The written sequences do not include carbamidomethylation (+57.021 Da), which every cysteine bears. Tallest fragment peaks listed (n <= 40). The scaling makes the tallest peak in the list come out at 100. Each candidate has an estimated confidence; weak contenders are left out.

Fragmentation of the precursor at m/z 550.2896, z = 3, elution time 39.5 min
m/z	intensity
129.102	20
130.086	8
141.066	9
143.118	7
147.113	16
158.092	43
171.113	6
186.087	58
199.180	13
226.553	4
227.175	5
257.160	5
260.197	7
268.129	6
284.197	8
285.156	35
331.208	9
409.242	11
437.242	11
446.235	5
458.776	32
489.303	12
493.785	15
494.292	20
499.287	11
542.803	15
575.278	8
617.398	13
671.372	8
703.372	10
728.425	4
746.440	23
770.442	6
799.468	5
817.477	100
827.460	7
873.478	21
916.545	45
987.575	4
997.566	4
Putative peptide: VSQFENDNDKVLIK (tentative, 60%)
Precursor neutral mass: 1647.847 Da
Identified fragments: y1 = 147.11; y2 = 260.20; y1-H2O = 129.10; y1-NH3 = 130.09

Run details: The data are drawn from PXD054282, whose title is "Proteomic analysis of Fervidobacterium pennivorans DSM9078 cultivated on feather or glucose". organism=Fervidobacterium pennivorans DSM 9078. Experimental condition: strain: DSM 9078; genome: CP003260. The sample was digested using trypsin. Instrument for these spectra: Orbitrap Exploris 480.